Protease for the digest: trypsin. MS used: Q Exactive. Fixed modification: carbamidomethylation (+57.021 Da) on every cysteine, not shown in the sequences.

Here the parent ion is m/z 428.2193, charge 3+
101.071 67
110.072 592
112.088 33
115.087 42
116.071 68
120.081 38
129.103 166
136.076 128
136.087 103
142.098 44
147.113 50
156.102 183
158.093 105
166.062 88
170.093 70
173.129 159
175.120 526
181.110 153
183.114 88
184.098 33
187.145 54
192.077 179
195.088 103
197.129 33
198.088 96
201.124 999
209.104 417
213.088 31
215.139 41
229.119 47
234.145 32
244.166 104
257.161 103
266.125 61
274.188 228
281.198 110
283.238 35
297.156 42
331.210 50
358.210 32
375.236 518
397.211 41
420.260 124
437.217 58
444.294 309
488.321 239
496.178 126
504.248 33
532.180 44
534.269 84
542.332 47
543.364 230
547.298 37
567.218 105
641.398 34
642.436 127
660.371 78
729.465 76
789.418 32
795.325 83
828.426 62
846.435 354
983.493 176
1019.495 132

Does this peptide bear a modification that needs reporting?
Negative.

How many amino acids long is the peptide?
The peptide is 12 residues long.

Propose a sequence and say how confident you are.
DIAHGEGDLTVR
Reliability: very strong
Other possibilities: -

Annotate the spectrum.
imm H: 110.072
imm R-NH3: 112.088
y1-NH3: 158.093
y1: 175.120
internal AH-CO: 181.110
internal LT-CO: 187.145
internal HG: 195.088
internal LT-H2O: 197.129
a2: 201.124
internal AH: 209.104
internal LT: 215.139
b2: 229.119
y2-NH3: 257.161
internal AHG: 266.125
y2: 274.188
y3-NH3: 358.210
y3: 375.236
b4: 437.217
y4: 488.321
y6: 660.371
y7: 789.418
b8: 795.325
y8-H2O: 828.426
y8: 846.435
y9: 983.493

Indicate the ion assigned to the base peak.
m/z 201.124 is labelled a2, which refers to the first 2 residues (DI), charge 1+, minus CO.

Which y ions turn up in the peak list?
y1, y2, y3, y4, y6, y7, y8 and y9.